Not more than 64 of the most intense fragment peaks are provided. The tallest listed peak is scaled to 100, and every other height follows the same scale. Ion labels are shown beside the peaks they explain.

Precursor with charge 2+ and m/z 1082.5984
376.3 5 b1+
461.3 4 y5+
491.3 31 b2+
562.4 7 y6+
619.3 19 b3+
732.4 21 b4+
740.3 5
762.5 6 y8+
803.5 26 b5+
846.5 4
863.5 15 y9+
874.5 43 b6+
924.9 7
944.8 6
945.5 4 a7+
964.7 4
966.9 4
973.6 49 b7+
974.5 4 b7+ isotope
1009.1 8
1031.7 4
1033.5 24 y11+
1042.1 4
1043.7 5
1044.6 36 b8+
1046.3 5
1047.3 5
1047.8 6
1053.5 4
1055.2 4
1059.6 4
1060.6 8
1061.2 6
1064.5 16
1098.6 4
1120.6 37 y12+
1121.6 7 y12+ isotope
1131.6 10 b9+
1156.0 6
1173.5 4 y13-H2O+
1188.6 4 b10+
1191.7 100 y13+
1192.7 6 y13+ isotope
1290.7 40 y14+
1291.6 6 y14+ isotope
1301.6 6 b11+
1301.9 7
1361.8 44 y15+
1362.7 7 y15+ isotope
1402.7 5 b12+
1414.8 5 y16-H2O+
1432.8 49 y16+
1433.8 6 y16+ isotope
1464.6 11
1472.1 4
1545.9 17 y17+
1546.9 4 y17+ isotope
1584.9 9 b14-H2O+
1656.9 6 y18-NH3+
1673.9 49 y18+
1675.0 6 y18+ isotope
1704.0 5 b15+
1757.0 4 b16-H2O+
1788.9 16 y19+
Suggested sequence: [+304.2071]-ADQLAAVASGLTSLTAGASR 99%
Mods: a TMTpro tag on the N-terminus
Matched intensity: 84%
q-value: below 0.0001
Observed mass: 2163.182 Da
Order not fixed by the main ion series: S13-L14, A16-R20

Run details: Biological source: Streptomyces formicae. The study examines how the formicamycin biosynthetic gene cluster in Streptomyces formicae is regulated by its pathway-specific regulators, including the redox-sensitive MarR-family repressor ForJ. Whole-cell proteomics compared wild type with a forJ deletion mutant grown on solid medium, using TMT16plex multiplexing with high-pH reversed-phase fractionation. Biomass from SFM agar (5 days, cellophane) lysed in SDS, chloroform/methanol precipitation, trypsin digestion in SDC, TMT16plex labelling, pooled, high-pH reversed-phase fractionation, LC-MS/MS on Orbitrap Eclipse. Sample details: material: whole-cell biomass; medium: SFM agar; time: 5 days growth. Cleaved with trypsin. Instrument and fragmentation method: Orbitrap Eclipse, CID. Low-resolution MS/MS; allow 0.5 m/z on fragment masses.